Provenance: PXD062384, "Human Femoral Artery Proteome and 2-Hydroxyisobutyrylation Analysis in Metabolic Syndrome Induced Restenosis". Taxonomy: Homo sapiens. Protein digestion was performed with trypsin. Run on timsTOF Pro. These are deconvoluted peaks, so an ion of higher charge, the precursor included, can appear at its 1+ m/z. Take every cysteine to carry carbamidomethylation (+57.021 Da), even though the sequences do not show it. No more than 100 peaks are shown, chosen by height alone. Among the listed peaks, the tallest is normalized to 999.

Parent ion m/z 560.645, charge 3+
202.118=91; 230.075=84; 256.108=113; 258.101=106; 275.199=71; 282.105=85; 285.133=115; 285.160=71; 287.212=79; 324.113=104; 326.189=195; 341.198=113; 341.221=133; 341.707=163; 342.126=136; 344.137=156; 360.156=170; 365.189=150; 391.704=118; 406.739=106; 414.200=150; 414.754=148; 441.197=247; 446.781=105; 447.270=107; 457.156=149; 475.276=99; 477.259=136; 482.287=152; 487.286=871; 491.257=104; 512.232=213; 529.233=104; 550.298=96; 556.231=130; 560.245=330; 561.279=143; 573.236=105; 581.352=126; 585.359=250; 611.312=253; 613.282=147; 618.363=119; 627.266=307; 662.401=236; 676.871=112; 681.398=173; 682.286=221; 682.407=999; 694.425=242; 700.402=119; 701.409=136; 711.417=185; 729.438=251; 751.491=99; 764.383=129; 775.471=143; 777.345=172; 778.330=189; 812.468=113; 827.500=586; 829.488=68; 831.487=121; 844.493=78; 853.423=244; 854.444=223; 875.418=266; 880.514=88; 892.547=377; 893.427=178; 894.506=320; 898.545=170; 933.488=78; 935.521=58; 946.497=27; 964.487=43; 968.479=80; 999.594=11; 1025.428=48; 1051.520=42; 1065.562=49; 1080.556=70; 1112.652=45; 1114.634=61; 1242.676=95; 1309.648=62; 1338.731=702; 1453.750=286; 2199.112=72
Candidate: LLDPEDVAVQLPDKK
P(correct): 99%
Modifications: none; Elemental formula: C75H126N18O25; Calculated monoisotopic mass: 1678.9142 Da; Protein: Utrophin (UTRN, P46939); Location: 227-241; Species: Homo sapiens; Precursor neutral mass: 1678.913 Da; Order not fixed by the main ion series: P4-E5, D6-V7, V9-Q10, P12-K15
Peak annotations: internal VQL (341.221), internal PEDV (441.197), internal DPED (457.156), y4 (487.286), internal PEDVA (512.232), b5-H2O (550.298), y6-NH3 (711.417), b7-H2O (764.383), y7 (827.500), b8 (853.423), y8-H2O (880.514), y8 (898.545), b10 (1080.556), y10 (1112.652), y12 (1338.731), y13 (1453.750)